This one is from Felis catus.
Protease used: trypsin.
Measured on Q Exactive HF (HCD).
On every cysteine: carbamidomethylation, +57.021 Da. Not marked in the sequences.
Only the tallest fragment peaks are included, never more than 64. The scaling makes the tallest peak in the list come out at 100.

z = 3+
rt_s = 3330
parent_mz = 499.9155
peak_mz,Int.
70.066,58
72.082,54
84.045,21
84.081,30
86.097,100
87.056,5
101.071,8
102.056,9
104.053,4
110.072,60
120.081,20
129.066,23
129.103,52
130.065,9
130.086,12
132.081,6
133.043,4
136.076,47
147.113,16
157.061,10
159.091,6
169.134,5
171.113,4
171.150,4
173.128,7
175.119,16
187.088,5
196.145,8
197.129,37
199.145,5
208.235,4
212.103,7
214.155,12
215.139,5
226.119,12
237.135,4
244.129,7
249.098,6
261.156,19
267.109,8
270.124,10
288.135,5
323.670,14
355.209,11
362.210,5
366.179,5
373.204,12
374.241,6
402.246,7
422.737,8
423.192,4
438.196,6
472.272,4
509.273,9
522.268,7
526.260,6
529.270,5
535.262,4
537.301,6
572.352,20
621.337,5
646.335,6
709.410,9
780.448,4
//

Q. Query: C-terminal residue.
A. That is arginine (R).

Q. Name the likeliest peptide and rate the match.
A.
  EWIECAHGIGGIR (prob. 0.99)

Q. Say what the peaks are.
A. 84.045 [immonium E-H2O], 86.097 [immonium L/I], 102.056 [a1+], 110.072 [immonium H], 133.043 [immonium C(cam)], 159.091 [immonium W], 175.119 [y1+], 288.135 [a2+], 355.209 [y7++], 402.246 [y4+], 526.260 [y10-H2O++], 535.262 [y10++], 572.352 [y6+], 709.410 [y7+], 780.448 [y8+]

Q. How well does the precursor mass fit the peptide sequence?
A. The calculated m/z is 499.9138, so the error is +3.5 ppm.

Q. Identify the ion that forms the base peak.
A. Identity of m/z 86.097: immonium L/I - the immonium ion of leucine or isoleucine.

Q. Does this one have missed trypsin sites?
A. Missed cleavages: none.